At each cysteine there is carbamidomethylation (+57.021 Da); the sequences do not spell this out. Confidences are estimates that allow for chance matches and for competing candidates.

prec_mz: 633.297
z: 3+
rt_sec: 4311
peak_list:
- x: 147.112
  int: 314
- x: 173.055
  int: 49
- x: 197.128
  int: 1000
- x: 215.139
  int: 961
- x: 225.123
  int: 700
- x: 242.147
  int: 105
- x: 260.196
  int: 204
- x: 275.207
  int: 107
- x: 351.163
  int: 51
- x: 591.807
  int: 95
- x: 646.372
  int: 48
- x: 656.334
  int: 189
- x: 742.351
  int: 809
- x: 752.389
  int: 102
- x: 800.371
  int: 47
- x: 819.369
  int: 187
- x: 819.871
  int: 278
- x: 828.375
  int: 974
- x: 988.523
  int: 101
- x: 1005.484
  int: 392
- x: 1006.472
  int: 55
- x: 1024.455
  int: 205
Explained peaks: 147.112 [y1] | 173.055 [internal-GD] | 215.139 [a2] | 225.123 [b2-H2O] | 275.207 [y2] | 591.807 [y10^2+] | 646.372 [y5] | 656.334 [y11^2+] | 742.351 [y13^2+] | 819.369 [y15-H2O^2+] | 819.871 [y15-H2O^2+ iso1] | 828.375 [y15^2+] | 988.523 [y8]
Ranked matches:
- ELGDGDEGHNEVEELKK: very high
Elemental formula: C78H124N22O33
Intensity explained: 69%
Backbone bonds with an ion: 8 of 16
Protein match: Lon protease (lon-II, Q88KI8)
Protein positions: 236-252
Taxon: Pseudomonas putida
Precursor neutral mass: 1896.869 Da

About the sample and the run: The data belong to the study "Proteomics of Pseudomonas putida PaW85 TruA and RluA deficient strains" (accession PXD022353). The material is from Pseudomonas putida KT2440. Sample conditions: strain: PaW85 (KT2440 isogenic); material: whole cells; genotype: rluA deletion; medium: M9 glucose + casamino acids; time: mid-log phase. The digest was prepared with trypsin. The instrument used was LTQ Orbitrap XL.